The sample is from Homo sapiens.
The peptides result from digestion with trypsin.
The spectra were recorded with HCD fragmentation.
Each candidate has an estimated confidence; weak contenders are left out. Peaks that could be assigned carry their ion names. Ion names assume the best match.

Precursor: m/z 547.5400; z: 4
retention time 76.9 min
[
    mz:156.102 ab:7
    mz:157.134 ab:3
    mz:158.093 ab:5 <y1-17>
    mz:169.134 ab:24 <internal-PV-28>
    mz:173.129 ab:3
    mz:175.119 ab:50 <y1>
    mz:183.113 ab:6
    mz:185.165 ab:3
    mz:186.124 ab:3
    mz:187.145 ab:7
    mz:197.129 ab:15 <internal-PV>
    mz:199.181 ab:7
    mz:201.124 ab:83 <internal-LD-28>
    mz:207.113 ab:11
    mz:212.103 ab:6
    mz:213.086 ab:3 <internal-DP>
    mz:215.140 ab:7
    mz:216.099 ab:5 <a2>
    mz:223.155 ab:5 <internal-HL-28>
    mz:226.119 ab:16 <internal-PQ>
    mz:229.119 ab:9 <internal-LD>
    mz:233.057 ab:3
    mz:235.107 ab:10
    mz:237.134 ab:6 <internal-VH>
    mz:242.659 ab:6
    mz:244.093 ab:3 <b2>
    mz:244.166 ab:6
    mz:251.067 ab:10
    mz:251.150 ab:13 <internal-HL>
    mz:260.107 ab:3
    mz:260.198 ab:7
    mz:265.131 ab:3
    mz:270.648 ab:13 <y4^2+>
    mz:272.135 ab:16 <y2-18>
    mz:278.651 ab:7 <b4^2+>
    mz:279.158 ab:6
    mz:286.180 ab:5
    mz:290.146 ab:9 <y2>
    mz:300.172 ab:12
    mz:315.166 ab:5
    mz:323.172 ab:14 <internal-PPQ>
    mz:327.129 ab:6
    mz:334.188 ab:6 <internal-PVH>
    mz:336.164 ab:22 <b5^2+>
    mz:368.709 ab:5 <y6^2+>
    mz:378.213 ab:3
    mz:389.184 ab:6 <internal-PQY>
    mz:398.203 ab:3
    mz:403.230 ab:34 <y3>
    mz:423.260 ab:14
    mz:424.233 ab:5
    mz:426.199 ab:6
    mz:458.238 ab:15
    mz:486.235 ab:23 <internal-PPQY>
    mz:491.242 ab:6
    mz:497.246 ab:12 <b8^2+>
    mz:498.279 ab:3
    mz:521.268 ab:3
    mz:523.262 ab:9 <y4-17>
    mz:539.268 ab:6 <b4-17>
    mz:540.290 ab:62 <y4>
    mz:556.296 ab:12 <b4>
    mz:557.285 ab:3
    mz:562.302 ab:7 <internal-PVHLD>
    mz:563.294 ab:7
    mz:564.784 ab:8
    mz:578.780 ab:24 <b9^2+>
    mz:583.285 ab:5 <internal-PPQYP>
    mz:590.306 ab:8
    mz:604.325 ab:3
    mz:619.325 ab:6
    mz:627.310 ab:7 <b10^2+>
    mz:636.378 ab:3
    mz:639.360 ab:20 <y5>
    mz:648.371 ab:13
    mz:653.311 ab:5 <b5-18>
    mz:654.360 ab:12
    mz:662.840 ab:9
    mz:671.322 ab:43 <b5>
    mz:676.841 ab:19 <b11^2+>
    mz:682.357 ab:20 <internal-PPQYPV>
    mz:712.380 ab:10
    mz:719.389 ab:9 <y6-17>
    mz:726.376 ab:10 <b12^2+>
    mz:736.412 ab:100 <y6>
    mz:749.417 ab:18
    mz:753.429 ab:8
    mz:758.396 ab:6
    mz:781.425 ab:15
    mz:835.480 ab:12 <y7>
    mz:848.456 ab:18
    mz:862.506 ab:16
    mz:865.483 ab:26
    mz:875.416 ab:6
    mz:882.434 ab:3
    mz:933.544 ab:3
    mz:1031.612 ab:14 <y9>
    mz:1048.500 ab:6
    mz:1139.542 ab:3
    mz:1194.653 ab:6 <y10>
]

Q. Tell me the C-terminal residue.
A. R, arginine.

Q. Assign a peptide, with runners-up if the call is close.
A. DQRRDPPQYPVVPVHLDR
Estimated confidence: very high

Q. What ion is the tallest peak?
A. m/z: 736.412 | Ion: y6 | Description: the last 6 residues (PVHLDR), charge 1+

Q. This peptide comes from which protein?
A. Non-secretory ribonuclease (RNASE2, P10153), residues 142 to 159.

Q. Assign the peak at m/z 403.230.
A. m/z 403.230 is identified as y3, representing the last 3 residues (LDR), charge 1+.